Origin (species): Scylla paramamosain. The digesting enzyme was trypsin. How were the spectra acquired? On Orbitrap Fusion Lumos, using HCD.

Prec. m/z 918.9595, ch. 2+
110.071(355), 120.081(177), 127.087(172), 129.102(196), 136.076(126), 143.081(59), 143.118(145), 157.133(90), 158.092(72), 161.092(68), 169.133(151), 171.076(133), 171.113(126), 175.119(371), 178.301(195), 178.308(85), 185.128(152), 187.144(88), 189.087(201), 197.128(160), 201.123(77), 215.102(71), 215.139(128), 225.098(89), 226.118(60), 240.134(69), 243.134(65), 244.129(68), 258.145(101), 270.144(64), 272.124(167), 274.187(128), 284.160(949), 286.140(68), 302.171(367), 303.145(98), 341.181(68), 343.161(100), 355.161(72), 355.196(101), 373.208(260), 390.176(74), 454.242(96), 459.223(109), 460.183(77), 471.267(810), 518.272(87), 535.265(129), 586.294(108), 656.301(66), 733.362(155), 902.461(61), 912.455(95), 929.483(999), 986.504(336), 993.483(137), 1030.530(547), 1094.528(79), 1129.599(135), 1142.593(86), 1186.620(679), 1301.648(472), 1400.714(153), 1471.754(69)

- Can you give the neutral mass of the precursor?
  Taking the proton mass 1.00728 off the m/z and then multiplying by 2 gives 1835.904 Da.

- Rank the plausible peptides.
  STIAVDGVTPVFDNM[Oxidation]VR (almost certain, 99%)

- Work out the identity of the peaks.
  Imm-F	120.081
y(1)-NH3	158.092
a(2)	161.092
b(2)-H2O	171.076
y(1)	175.119
b(2)	189.087
internal-GVT-H2O	240.134
internal-GVT	258.145
internal-VDG	272.124
y(2)	274.187
b(3)-H2O	284.160
internal-AVD	286.140
b(3)	302.171
internal-AVDG	343.161
b(4)-H2O	355.196
b(4)	373.208
internal-PVFD	459.223
y(4)-CH4SO	471.267
y(4)	535.265
y(5)-CH4SO	586.294
y(6)-CH4SO	733.362
y(8)-CH4SO	929.483
y(8)	993.483
y(9)-CH4SO	1030.530
y(9)	1094.528
y(10)-CH4SO	1129.599
y(11)-CH4SO	1186.620
y(12)-CH4SO	1301.648
y(13)-CH4SO	1400.714
y(14)-CH4SO	1471.754

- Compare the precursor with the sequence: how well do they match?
  A theoretical m/z of 918.9617 puts the error at -2.3 ppm.

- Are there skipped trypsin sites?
  None present.

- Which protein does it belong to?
  Peptidase A1 domain-containing protein (O3P69_004967, A0AAW0UAD2), residues 205 to 221.

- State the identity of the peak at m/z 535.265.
  m/z 535.265, ion y(4), the last 4 residues (NMVR), charge 1+.